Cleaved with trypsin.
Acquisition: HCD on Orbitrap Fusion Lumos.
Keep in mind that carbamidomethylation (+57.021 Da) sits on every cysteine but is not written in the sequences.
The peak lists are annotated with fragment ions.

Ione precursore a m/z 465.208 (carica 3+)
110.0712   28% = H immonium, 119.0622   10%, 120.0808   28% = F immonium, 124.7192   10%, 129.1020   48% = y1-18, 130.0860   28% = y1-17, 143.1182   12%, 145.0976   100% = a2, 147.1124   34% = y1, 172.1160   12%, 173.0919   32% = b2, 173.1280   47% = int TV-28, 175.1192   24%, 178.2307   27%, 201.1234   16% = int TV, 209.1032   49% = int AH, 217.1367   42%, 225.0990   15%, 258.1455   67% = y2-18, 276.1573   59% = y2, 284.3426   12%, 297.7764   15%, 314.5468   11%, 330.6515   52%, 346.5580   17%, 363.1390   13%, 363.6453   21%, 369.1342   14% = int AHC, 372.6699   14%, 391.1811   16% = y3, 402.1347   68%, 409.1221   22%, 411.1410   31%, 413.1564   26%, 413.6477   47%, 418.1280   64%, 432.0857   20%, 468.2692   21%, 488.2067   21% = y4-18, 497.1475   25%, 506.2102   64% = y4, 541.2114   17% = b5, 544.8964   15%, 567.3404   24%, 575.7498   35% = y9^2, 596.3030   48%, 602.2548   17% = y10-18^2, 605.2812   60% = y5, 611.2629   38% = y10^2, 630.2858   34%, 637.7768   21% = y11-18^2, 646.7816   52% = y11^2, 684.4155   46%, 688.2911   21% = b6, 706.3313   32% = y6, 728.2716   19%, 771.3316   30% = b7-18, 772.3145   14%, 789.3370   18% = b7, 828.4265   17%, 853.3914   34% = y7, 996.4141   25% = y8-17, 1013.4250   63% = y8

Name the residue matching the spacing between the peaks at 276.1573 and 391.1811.
A gap of 115.0238 fits aspartate (D), residue mass 115.0269.

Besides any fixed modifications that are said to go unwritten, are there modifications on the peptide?
Negative.

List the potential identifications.
TAAHCFTVDDEK, high, 99%